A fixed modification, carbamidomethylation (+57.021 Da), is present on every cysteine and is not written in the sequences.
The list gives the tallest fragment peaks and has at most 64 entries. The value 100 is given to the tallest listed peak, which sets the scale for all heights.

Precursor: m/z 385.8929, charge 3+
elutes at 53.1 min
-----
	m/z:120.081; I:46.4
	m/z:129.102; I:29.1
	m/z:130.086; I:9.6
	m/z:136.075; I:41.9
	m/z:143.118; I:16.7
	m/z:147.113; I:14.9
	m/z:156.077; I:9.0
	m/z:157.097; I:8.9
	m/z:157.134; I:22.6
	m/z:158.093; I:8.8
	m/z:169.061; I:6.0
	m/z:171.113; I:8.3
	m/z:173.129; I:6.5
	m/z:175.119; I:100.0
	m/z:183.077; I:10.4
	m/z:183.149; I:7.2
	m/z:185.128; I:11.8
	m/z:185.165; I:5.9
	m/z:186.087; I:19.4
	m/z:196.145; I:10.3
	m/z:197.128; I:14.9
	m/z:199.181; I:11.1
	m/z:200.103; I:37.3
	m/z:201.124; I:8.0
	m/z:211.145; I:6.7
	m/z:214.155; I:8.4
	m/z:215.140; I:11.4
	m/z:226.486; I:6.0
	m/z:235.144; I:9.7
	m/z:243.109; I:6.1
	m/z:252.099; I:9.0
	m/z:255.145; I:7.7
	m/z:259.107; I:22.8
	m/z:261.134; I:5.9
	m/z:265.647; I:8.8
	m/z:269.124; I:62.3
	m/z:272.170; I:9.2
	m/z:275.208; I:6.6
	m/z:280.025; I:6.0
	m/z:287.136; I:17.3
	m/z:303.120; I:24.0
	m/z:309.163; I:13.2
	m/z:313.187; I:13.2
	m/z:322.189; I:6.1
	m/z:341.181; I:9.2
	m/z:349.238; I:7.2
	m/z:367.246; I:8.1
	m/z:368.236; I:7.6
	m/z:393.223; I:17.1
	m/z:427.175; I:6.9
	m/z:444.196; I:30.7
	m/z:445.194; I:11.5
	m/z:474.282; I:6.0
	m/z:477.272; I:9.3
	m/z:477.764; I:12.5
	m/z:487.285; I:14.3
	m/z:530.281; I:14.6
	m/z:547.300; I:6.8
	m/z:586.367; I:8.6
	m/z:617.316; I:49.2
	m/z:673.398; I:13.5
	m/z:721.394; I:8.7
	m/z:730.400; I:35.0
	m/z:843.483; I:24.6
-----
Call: IAQLISHAFR (prob. 99%)
PTMs: none
Elemental formula: C53H86N16O13
Theoretical neutral mass: 1154.6560 Da
Intensity explained: 38%
Bonds covered: 8 of 9
Peak identities: y1 175.119 | y2 322.189 | y3 393.223 | y4 530.281 | y4^2 265.647 | y5 617.316 | y5^2 309.163 | y6 730.400 | y7 843.483 | b2 185.128 | b3 313.187 | y1-NH3 158.093 | y8-H2O^2 477.272 | y8-NH3^2 477.764 | a2 157.134 | F immonium 120.081

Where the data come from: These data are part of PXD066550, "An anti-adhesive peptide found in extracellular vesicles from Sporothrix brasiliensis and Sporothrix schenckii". The biological material was derived from Sporothrix sp. The peptides result from digestion with trypsin. Fragment spectra were generated by HCD and measured on Orbitrap Exploris 480.